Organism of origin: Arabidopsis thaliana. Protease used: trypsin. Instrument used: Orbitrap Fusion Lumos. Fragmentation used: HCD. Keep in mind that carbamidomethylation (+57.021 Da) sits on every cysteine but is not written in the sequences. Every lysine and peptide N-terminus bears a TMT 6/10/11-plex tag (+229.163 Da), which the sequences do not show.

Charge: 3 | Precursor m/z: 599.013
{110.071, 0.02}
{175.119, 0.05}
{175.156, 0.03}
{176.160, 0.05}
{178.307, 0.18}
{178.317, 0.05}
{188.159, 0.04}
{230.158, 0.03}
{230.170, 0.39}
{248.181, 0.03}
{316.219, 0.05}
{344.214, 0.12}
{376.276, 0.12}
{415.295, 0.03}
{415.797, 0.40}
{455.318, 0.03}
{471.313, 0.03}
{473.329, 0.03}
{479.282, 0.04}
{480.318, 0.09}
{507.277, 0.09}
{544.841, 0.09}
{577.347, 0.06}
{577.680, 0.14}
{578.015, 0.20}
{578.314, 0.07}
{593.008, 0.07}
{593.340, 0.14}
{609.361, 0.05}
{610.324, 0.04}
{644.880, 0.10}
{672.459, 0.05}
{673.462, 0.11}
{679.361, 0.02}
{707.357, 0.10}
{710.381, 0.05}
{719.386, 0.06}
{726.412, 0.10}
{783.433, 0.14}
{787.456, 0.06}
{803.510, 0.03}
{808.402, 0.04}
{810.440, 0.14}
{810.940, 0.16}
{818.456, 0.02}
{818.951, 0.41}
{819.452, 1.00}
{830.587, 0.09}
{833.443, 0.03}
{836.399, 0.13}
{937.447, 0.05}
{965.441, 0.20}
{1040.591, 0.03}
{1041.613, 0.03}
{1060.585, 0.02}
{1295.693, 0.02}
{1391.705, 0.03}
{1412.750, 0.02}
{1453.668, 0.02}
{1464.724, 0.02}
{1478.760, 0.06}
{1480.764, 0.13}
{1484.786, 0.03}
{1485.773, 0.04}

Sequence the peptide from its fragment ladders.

Precursor (3+) at m/z 599.013: neutral mass 1794.017 Da.

b ladder as read from the N-terminus, with a proton (1.007) as the base:
b1 344.214: +343.207 = N with the terminal +229.16
b2 507.277: +163.063 = Y
b3 578.314: +71.037 = A
b4 707.357: +129.043 = E
b5 836.399: +129.042 = E
b6 965.441: +129.042 = E
From the last b ion up to MH+ less water: 811.57 = a gap (residues unknown)

The steps fix NYAEEE[811.57], where a mass stands for residues that they leave open.

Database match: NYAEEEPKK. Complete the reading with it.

The gap of 811.57 is PK[+229.1629]K[+229.1629], calculated 811.569.
The whole peptide comes to 1794.013 Da, against 1794.017 measured.

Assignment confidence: 99%
Fragment assignments:
| m/z | ion |
|---|---|
| 415.80 | y3^2 |
| 230.17 | cleaved tag |
| 965.44 | b6 |
| 593.34 | parent-NH3^3 |
| 836.40 | b5 |
| 344.21 | b1 |
| 376.28 | y1 |
| 726.41 | y8^2 |
| 707.36 | b4 |
| 644.88 | y7^2 |
| 507.28 | b2 |
| 830.59 | y3 |
| 544.84 | y5^2 |
| 480.32 | y4^2 |
| 578.31 | b3 |
| 593.01 | parent-H2O^3 |
| 937.45 | a6 |
| 710.38 | b8^2 |
| 609.36 | y6^2 |
| 316.22 | a1 |
| 479.28 | a2 |
| 808.40 | a5 |
| 471.31 | y4-H2O^2 |
| 679.36 | a4 |